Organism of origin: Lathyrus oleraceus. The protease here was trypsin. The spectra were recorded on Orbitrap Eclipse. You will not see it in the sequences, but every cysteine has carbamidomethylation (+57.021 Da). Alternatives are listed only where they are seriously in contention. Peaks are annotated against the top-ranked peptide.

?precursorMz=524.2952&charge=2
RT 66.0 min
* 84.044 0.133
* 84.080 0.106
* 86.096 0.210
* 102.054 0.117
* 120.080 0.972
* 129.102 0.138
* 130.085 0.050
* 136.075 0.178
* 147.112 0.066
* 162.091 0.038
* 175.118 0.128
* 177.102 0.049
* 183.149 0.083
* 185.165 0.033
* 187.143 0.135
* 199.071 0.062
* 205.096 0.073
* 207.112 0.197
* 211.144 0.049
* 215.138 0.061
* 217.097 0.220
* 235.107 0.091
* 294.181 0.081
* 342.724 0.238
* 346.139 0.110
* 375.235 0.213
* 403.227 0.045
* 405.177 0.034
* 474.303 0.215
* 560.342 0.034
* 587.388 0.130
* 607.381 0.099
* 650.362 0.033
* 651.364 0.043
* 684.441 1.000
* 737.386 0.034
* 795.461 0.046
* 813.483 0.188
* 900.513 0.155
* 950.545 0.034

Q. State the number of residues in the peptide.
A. Residue count: 9.

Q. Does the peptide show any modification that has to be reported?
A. No, nothing to report.

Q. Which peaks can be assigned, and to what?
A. imm E-H2O 84.04; imm L/I 86.10; imm E 102.05; imm F 120.08; y1 175.12; PL-CO internal 183.15; a2 207.11; PL internal 211.14; b2-H2O 217.10; b2 235.11; y6 2+ 342.72; b3-H2O 346.14; y3 375.24; y4 474.30; y5 587.39; y6 684.44; y7 813.48; y8 900.51

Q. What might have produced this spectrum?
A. FSEPLVSLR
Posterior probability: 99%
Also possible: nothing close

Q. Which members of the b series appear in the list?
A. b2.

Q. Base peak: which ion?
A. The peak at m/z 684.441 is assigned to y6, which represents the last 6 residues (PLVSLR), charge 1+.

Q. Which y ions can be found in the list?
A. y1, y3, y4, y5, y6, y7 and y8.